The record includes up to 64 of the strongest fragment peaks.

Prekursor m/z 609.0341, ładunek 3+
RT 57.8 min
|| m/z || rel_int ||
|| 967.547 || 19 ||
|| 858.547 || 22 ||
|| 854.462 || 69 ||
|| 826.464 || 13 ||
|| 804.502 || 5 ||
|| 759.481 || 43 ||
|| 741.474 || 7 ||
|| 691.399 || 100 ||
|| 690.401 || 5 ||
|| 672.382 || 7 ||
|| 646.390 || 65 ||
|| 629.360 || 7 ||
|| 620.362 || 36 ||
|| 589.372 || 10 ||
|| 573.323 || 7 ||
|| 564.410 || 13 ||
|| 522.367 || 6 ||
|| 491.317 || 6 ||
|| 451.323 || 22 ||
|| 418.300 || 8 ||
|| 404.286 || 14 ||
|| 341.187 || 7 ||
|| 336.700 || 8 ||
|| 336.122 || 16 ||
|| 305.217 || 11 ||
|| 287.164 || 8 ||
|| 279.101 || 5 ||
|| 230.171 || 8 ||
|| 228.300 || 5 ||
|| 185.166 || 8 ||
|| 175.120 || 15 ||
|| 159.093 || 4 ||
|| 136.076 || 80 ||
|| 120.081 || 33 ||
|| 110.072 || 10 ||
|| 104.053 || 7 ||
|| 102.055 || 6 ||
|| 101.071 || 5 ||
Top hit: (+304.21)-VSEAYLVLGSTILR
Est. probability: 99%
Modifications: a TMTpro tag on the N-terminus; Molecular formula: C77[13C]7H142N18[15N]2O24; Calculated mass: 1824.0681 Da; Bond coverage: 10 of 13; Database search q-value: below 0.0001; From protein: DnaJ homolog subfamily C member 30, mitochondrial (Dnajc30, P59041); Taxon: Mus musculus
Interpreted peaks: 691.399 b4+; 136.076 immonium Y; 854.462 b5+; 646.390 y6+; 759.481 y7+; 620.362 b3+; 858.547 y8+; 967.547 b6+; 175.120 y1+; 404.286 b1+; 826.464 a5+; 305.217 tag ion; 589.372 y5+; 629.360 y6-NH3+; 741.474 y7-H2O+; 491.317 b2+; 102.055 immonium E

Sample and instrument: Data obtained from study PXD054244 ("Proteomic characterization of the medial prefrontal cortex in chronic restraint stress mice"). Sample species: Mus musculus. Conditions of this sample: material: medial prefrontal cortex. The protease used was trypsin. Mass spectrometer used: Orbitrap Fusion Lumos.